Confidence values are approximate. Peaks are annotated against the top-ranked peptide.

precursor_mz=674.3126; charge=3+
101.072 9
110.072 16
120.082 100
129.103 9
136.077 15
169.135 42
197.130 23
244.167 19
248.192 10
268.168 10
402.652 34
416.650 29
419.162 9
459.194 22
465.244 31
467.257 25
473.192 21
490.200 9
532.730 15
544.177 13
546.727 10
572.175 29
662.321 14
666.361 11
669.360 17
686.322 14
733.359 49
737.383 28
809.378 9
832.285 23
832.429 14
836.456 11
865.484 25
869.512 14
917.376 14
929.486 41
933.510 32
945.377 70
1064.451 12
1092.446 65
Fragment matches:
y2 +PK 244.167
y6 662.321
y7 +A 733.359
y8 +V 832.429
y9 +P 929.486
y9^2 465.244
b4 572.175
b6 +PY 832.285
b6^2 416.650
b7 +L 945.377
b7^2 473.192
b8 +F 1092.446
b8^2 546.727
y1-H2O 129.103
y7-CH4SO 669.360
y9-CH4SO 865.484
a4 544.177
a7 917.376
a8 1064.451
int(PV-CO) 169.135
int(PV) 197.130
int(PVA) 268.168
int(AAM(+15.99)E) 419.162
H immonium 110.072
F immonium 120.082
Y immonium 136.077
First choice: C(+57.02)C(+57.02)NHPYLFPVAAM(+15.99)EAPK, 0.60 or C(+57.02)C(+57.02)NHPYLFPVAAMESPK, 0.40
Precursor neutral mass: 2019.916 Da

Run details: The sample comes from Homo sapiens. Proteins were cut into peptides with trypsin. How were the ions fragmented? By HCD.